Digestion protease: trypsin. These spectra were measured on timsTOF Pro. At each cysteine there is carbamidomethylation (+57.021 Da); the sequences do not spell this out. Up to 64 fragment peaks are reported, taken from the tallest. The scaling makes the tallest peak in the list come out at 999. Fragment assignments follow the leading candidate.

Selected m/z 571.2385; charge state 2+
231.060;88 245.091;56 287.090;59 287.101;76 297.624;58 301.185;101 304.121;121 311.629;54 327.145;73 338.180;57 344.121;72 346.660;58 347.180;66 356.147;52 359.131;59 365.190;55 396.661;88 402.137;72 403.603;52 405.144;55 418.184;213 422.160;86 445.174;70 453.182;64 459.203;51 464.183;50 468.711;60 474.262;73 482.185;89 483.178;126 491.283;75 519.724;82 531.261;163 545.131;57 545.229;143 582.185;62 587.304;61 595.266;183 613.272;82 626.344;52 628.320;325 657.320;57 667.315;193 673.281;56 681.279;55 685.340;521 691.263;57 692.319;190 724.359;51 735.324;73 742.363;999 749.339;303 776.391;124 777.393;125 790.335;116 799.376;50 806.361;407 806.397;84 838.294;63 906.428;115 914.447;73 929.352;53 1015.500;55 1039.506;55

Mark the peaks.
742.363	y(7)-CH4SO
685.340	y(6)-CH4SO
806.361	y(7)
628.320	y(5)-CH4SO
749.339	y(6)
418.184	y(3)-CH4SO
692.319	y(5)
595.266	y(4)
482.185	y(3)
346.660	y(5)²⁺

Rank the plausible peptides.
GDYGGPLM[+15.9949]CR [near certain, 99%]

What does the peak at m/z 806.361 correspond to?
m/z 806.361 is y(7): the last 7 residues (GGPLMCR), charge 1+.

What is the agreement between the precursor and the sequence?
The deviation from the calculated m/z of 571.2419 is -5.9 ppm.

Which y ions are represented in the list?
y3, y4, y5, y6 and y7.